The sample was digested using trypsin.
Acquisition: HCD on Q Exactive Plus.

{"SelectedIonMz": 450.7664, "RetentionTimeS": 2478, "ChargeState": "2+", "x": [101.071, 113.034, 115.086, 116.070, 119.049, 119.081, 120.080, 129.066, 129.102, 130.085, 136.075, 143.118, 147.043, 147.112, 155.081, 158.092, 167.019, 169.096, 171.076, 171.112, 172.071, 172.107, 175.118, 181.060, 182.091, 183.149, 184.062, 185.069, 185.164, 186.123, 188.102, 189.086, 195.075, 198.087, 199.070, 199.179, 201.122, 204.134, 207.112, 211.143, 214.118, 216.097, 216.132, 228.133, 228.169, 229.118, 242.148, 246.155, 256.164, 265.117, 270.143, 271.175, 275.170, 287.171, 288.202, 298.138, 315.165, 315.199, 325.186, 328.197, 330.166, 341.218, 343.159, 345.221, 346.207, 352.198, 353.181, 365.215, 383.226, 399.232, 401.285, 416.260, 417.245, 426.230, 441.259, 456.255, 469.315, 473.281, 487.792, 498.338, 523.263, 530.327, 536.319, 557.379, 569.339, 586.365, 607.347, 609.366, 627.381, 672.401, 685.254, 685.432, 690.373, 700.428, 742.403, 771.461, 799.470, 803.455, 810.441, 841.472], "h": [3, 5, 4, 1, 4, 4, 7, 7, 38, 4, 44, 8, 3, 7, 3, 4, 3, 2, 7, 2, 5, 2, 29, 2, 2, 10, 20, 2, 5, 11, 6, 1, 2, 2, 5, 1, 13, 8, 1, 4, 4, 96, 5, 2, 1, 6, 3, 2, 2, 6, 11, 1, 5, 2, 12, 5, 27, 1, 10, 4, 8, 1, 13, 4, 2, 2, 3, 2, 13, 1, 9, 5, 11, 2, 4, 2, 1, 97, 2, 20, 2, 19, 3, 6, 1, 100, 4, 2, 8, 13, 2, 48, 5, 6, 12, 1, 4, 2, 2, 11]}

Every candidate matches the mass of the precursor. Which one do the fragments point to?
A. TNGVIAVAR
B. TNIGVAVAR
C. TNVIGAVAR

The answer is C, TNVIGAVAR.

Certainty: high
Ion assignments:
m/z 101.071: internal GA-CO
m/z 129.066: internal GA
m/z 143.118: internal IG-CO
m/z 158.092: y1-NH3
m/z 171.112: internal IG
m/z 175.118: y1
m/z 186.123: internal NV-CO
m/z 188.102: a2
m/z 198.087: b2-H2O
m/z 199.070: b2-NH3
m/z 214.118: internal NV
m/z 216.097: b2
m/z 228.133: internal GAV
m/z 242.148: internal IGA
m/z 246.155: y2
m/z 287.171: a3
m/z 298.138: b3-NH3
m/z 315.165: b3
m/z 328.197: y3-NH3
m/z 341.218: internal VIGA
m/z 345.221: y3
m/z 399.232: y4-NH3
m/z 416.260: y4
m/z 456.255: y5-NH3
m/z 473.281: y5
m/z 569.339: y6-NH3
m/z 586.365: y6
m/z 685.432: y7
m/z 799.470: y8